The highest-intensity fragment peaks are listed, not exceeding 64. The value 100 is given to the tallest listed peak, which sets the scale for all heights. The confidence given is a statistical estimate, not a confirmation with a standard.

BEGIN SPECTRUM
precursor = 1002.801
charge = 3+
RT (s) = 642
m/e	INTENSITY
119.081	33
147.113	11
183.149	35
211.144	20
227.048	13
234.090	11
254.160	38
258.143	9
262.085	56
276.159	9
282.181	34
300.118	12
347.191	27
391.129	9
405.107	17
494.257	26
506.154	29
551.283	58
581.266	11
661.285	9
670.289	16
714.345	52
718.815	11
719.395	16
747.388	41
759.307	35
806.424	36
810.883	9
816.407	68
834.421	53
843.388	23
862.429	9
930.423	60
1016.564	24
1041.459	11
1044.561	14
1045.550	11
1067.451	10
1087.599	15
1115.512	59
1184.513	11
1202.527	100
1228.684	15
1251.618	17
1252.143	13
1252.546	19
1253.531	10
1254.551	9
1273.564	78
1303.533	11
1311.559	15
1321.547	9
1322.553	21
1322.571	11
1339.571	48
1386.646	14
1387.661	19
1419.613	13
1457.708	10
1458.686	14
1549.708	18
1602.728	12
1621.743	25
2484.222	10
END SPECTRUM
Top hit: TC[Carbamidomethyl]EDPRPPNGQSPIALASGQSEYGFAEK, 99%
Molecular formula: C128H196N36O46S; Calculated monoisotopic mass: 3005.3825 Da; Explained intensity: 72%; Bonds covered: 21 of 27; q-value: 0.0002; Precursor neutral mass: 3005.381 Da; Residues the ladder does not order: T1-C2, P5-R6, P7-N9, G10-Q11, G19-Q20
Interpreted peaks: {"y1": 147.113, "int. PI-CO": 183.149, "int. PI": 211.144, "a2": 234.090, "int. PR": 254.160, "y2-H2O": 258.143, "b2": 262.085, "y2": 276.159, "int. PIA": 282.181, "y3": 347.191, "b3": 391.129, "int. C[Carbamidomethyl]ED": 405.107, "y4": 494.257, "b4": 506.154, "y5": 551.283, "int. PPNGQS": 581.266, "b12-H2O^2": 661.285, "b12^2": 670.289, "y6": 714.345, "b13^2": 718.815, "b6": 759.307, "b15^2": 810.883, "y16^2": 834.421, "y7": 843.388, "y8": 930.423, "y9-NH3": 1041.459, "b9": 1067.451, "y10": 1115.512, "y11-H2O": 1184.513, "y11": 1202.527, "b11": 1252.546, "y12": 1273.564, "b12-H2O": 1321.547, "b12-NH3": 1322.553, "b12": 1339.571, "y13": 1386.646, "y13+i": 1387.661, "b13-NH3": 1419.613, "y14": 1457.708, "b14": 1549.708, "b15-H2O": 1602.728, "y24-NH3": 2484.222}

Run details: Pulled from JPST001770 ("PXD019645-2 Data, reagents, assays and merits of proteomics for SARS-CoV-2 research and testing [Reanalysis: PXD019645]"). Digestion enzyme: trypsin. Instrument = Orbitrap Fusion Lumos.